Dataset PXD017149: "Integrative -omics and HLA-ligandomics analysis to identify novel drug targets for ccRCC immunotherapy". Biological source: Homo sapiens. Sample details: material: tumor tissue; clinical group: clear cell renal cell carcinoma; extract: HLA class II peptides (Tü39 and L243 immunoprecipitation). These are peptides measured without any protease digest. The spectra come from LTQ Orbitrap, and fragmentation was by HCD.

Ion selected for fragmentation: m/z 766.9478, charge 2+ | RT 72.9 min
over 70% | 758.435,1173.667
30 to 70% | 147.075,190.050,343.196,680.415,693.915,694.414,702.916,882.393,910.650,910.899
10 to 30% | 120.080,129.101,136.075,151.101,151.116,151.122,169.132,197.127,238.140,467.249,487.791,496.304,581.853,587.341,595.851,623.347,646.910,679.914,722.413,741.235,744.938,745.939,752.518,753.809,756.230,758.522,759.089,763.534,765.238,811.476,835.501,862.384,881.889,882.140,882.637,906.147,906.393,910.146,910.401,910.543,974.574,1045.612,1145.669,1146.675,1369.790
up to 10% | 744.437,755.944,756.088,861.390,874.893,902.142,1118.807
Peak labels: [(147.08, "y1 +Q"), (343.20, "y3 +PV"), (811.48, "y7"), (910.54, "y8 +V"), (646.91, "y11++ +LLR"), (467.25, "b4"), (623.35, "b5 +R"), (722.41, "b6 +V"), (835.50, "b7 +L"), (496.30, "b8++ +R"), (595.85, "b10++ +AQ"), (693.92, "b12++ +PV"), (581.85, "y10-NH3++"), (702.92, "y12-NH3++"), (974.57, "b8-NH3"), (487.79, "b8-NH3++"), (1045.61, "b9-NH3"), (1173.67, "b10-NH3"), (587.34, "b10-NH3++"), (1369.79, "b12-NH3"), (694.41, "a6"), (758.44, "prec-NH3++"), (169.13, "internal PV-CO"), (197.13, "internal PV")]
Sequence: (pyro)-QELLRVLRAQPVQ
Estimated confidence: firm
Alternatives: none
Molecular formula: C68H117N21O19 | Theoretical neutral mass: 1531.8835 Da | Mass error: -1.6 ppm | Matched intensity: 51% | From protein: Gelsolin (GSN, P06396) | Species: Homo sapiens | Order not shown by the fragments: Q1-E2, A9-Q10, P11-V12